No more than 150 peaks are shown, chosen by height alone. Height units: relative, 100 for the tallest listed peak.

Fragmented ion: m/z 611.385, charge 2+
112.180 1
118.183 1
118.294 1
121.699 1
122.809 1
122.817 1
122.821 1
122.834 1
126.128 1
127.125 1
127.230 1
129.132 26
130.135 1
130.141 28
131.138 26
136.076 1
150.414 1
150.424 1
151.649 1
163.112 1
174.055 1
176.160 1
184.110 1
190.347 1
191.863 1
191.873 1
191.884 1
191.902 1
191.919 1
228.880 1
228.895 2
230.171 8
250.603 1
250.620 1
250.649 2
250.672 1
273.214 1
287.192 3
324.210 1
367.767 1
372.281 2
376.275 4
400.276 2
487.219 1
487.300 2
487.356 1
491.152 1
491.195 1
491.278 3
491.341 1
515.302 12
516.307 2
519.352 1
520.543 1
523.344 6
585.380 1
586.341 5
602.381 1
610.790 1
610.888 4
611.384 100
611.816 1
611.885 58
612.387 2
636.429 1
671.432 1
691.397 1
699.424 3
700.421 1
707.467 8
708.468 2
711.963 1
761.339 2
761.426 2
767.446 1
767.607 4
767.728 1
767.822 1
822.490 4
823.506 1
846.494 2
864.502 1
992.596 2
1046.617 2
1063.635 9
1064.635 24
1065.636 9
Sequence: (tmt)-GIDAIFK(tmt) (prob. 0.99)
Formula: C52[13C]8H98N10[15N]2O14 | Theoretical neutral mass: 1220.7535 Da | Matched intensity: 74% | Species: Lacticaseibacillus rhamnosus | Stretches of unproven order: none
Fragment assignments: 126.128 [tag reporter] | 127.125 [tag reporter] | 129.132 [tag reporter] | 130.135 [tag reporter] | 130.141 [tag reporter] | 131.138 [tag reporter] | 230.171 [whole tag] | 287.192 [b1] | 372.281 [a2] | 376.275 [y1] | 400.276 [b2] | 515.302 [b3] | 516.307 [b3 M+1] | 523.344 [y2] | 586.341 [b4] | 602.381 [parent-H2O²⁺] | 611.384 [parent²⁺] | 611.885 [parent²⁺ M+1] | 612.387 [parent²⁺ M+2] | 636.429 [y3] | 671.432 [a5] | 699.424 [b5] | 700.421 [b5 M+1] | 707.467 [y4] | 708.468 [y4 M+1] | 822.490 [y5] | 846.494 [b6]

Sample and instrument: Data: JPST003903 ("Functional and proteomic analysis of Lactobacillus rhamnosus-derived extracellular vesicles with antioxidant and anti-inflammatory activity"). The biological material was derived from Lacticaseibacillus rhamnosus. The sample: strain: BS-Pro-8 (KCTC 15876BP); material: bacterial vesicles (extracellular vesicles and cell-derived vesicles, pooled); method: TMT 6-plex, nano-LC C18, Orbitrap Exploris 480; tmt channels: extracellular vesicles and cell-derived vesicles. Digestion enzyme: trypsin. Tandem mass spectra were obtained by HCD.